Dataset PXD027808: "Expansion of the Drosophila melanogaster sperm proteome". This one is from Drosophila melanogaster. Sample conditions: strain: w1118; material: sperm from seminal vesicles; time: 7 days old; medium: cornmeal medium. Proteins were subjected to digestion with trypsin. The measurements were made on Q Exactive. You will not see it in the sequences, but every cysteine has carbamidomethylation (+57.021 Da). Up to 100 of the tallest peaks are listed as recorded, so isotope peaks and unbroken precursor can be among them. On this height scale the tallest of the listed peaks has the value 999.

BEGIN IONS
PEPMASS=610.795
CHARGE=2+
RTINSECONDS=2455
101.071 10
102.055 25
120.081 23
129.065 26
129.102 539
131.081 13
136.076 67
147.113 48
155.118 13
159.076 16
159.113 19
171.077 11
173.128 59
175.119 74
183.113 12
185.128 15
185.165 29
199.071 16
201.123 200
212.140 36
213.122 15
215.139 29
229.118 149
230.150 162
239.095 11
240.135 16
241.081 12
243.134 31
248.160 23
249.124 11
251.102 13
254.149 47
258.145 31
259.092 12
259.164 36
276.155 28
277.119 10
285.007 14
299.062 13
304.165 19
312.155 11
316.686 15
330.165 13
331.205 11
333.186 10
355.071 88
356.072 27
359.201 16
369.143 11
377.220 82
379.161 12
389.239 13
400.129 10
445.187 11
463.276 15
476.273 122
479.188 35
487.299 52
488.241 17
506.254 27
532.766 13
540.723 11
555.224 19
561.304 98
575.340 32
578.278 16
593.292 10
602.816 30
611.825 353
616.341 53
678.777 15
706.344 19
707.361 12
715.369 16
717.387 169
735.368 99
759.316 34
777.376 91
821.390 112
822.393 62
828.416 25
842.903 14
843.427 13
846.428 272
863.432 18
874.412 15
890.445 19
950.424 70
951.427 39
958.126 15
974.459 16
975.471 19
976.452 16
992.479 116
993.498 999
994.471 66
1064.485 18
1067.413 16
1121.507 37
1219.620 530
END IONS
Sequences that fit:
1) VEEQCVSLEK - high, 99%
Modifications: only the fixed ones | Precursor neutral mass: 1219.575 Da | Residues whose order the peaks leave open: none
Matched peaks: 129.102 y1-H2O, 201.123 a2, 229.118 b2, 476.273 y4, 992.479 y8, 735.368 y6, 147.113 y1, 1121.507 y9, 575.340 y5, 258.145 y2-H2O, 276.155 y2, 102.055 immonium E, 863.432 y7, 974.459 y8-H2O, 389.239 y3, 330.165 a3, 101.071 immonium Q